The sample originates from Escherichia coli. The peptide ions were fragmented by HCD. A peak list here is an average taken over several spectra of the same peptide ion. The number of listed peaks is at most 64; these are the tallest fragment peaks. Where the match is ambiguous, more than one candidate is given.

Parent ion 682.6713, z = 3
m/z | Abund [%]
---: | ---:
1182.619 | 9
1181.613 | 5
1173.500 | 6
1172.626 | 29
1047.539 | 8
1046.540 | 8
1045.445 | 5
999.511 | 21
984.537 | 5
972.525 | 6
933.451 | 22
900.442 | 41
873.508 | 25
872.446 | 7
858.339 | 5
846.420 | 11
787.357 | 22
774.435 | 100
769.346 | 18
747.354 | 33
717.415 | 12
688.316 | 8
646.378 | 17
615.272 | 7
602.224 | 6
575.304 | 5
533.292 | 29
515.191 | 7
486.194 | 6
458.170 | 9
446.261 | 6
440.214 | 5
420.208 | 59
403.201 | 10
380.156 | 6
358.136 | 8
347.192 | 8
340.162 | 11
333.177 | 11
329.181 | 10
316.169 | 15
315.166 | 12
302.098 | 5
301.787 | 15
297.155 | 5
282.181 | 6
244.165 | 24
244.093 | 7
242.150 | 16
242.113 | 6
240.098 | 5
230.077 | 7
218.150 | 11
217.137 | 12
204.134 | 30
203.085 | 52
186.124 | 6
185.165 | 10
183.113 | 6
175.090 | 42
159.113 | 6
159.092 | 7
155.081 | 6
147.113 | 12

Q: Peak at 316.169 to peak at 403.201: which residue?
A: Between the peaks lies a gap of 87.032, matching serine (S), for which the residue mass is 87.032.

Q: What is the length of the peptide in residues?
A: 21 residues.

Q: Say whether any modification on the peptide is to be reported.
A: Negative.

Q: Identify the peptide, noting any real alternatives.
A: AMLSGPMGGDQQVGALISEGK 99%

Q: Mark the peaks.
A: y8 = 774.435, y4 = 420.208, b2 = 203.085, a2 = 175.090, y2 = 204.134, y5 = 533.292, y9 = 873.508, y6 = 646.378, int. GAL = 242.150, b3 = 316.169, y1 = 147.113, y7 = 717.415, y3-H2O = 315.166, y3 = 333.177, b4 = 403.201, int. PMGGD = 458.170, b7 = 688.316, int. GGDQ = 358.136, int. GGD = 230.077, int. DQ = 244.093, int. SGP = 242.113, b12 = 1173.500, int. GP = 155.081, y2-H2O = 186.124, y10-NH3 = 984.537, b11 = 1045.445